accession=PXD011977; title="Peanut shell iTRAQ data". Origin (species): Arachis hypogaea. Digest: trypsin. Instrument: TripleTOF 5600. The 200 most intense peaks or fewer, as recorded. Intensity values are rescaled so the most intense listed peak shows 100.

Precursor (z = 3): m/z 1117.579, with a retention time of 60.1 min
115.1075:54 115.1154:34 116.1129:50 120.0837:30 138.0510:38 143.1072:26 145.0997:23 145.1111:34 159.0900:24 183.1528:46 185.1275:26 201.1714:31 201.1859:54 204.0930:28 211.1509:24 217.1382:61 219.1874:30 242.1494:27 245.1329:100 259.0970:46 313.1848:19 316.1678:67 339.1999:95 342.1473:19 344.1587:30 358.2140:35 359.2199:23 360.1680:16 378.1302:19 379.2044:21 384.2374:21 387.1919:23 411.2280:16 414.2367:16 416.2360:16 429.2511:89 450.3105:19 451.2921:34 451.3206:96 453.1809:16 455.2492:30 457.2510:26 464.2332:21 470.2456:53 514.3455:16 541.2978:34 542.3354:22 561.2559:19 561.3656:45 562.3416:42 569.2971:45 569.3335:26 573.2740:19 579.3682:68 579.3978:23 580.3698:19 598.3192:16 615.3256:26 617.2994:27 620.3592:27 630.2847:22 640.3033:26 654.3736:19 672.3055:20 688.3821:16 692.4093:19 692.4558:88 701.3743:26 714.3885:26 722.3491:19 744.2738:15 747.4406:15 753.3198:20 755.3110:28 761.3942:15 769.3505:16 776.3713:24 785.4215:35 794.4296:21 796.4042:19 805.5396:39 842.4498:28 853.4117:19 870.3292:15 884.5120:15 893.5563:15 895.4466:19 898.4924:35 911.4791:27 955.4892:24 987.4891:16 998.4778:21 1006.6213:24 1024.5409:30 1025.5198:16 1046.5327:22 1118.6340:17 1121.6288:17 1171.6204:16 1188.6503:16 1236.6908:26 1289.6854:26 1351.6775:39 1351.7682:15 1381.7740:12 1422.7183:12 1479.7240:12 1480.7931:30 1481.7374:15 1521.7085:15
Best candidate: IMLAIADGLGSFPIQMVLEDDDNSLLQK[iTRAQ8plex]
Confidence: 99%
Molecular formula: C141[13C]7H244N35[15N]O47S2
Calculated mass: 3349.7456 Da
Explained intensity: 39%
Cleavages seen: 14 of 27
Fragment ions: reporter ion 115.1075 | reporter ion 115.1154 | reporter ion 116.1129 | a(2) 217.1382 | b(2) 245.1329 | internal MLA 316.1678 | internal PIQ 339.1999 | b(3) 358.2140 | b(4) 429.2511 | y(1) 451.3206 | b(5) 542.3354 | y(2)-H2O 561.3656 | y(2)-NH3 562.3416 | y(2) 579.3682 | y(2)+i 580.3698 | y(3) 692.4558 | b(8) 785.4215 | y(4) 805.5396 | b(9) 898.4924 | y(6) 1006.6213 | b(11)-H2O 1024.5409 | y(7) 1121.6288 | b(12)-H2O 1171.6204 | y(8) 1236.6908 | y(9) 1351.6775 | b(14)-H2O 1381.7740